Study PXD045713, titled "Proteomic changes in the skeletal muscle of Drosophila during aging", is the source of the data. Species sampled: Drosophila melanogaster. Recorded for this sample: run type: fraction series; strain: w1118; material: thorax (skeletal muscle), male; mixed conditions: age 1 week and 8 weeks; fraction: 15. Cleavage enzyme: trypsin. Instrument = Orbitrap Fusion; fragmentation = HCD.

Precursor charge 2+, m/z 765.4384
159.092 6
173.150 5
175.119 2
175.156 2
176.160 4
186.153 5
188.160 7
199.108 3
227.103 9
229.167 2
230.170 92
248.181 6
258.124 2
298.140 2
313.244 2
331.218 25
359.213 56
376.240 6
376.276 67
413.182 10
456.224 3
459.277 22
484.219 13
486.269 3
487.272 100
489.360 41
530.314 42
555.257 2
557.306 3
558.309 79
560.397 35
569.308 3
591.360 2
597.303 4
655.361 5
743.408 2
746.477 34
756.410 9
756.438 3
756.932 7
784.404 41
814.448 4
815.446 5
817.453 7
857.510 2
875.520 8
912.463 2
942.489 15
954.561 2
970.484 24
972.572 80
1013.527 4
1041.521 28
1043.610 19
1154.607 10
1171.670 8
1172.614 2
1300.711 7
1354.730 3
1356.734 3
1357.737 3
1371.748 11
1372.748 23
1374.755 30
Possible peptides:
1) [TMT6plex]-EQAPEWALK[TMT6plex]	99%
Chemical formula: C65[13C]8H114N14[15N]2O19 | Error: -2.1 ppm | Cleavages seen: 8 of 8 | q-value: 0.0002 | Species: Drosophila melanogaster | Residues whose order the peaks leave open: none
Fragment ions:
159.092  immonium W
199.108  int(PE-CO)
227.103  int(PE)
230.170  cleaved tag
258.124  int(WA)
298.140  int(APE)
331.218  a1
359.213  b1
376.276  y1
413.182  int(PEW)
459.277  a2
484.219  int(APEW)
487.272  b2
489.360  y2
530.314  a3
558.309  b3
560.397  y3
597.303  int(PEWAL)
655.361  b4
746.477  y4
756.410  a5
756.438  prec-H2O(2+)
756.932  prec-NH3(2+)
784.404  b5
857.510  y5-H2O
875.520  y5
942.489  a6
954.561  y6-H2O
970.484  b6
972.572  y6
1013.527  a7
1041.521  b7
1043.610  y7
1154.607  b8
1171.670  y8